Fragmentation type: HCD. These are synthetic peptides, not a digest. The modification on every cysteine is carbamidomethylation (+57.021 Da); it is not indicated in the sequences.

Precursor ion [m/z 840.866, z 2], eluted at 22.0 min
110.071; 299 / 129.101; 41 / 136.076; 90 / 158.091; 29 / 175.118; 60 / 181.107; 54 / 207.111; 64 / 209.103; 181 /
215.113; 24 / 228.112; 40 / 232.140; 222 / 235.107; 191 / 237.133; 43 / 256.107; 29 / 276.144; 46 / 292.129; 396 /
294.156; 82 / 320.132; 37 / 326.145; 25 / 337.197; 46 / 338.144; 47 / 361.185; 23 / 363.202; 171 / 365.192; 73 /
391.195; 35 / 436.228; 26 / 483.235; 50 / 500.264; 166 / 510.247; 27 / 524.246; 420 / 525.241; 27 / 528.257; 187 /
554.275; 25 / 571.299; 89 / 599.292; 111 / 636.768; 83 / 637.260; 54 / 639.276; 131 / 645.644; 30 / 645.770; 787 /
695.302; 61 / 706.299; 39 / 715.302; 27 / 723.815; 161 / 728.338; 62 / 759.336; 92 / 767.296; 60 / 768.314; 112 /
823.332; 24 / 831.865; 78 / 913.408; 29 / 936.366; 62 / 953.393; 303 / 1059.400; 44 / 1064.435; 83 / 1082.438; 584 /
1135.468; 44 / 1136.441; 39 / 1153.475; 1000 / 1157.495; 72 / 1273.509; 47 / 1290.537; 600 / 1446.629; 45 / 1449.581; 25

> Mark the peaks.
175.12 → y1
232.14 → y2
361.19 → y3
524.25 → y4
639.28 → y5
768.31 → y6
953.39 → y8
1082.44 → y9
1153.48 → y10
1290.54 → y11
645.77 → y11 2+
695.30 → y12 2+
1446.63 → y13
723.82 → y13 2+
759.34 → y14 2+
235.11 → b2
292.13 → b3
391.20 → b4
528.26 → b5
599.29 → b6
728.34 → b7
913.41 → b9
1157.50 → b11
1449.58 → b13
158.09 → y1-NH3
215.11 → y2-NH3
936.37 → y8-NH3
1064.44 → y9-H2O
1135.47 → y10-H2O
1136.44 → y10-NH3
1273.51 → y11-NH3
636.77 → y11-H2O 2+
637.26 → y11-NH3 2+
715.30 → y13-NH3 2+
510.25 → b5-H2O
207.11 → a2
363.20 → a4
500.26 → a5
571.30 → a6
831.87 → prec-H2O 2+
181.11 → int(HA-CO)
209.10 → int(HA)
237.13 → int(VH)
294.16 → int(GVH)
338.14 → int(HAE)
365.19 → int(AGVH)
110.07 → Imm-H
136.08 → Imm-Y

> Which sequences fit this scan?
YAGVHAENAEDYEGR, 99%

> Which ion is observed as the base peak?
Ion y10 is the peak at m/z 1153.475: the last 10 residues (AENAEDYEGR), charge 1+.

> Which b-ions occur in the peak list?
b2, b3, b4, b5, b6, b7, b9, b11 and b13.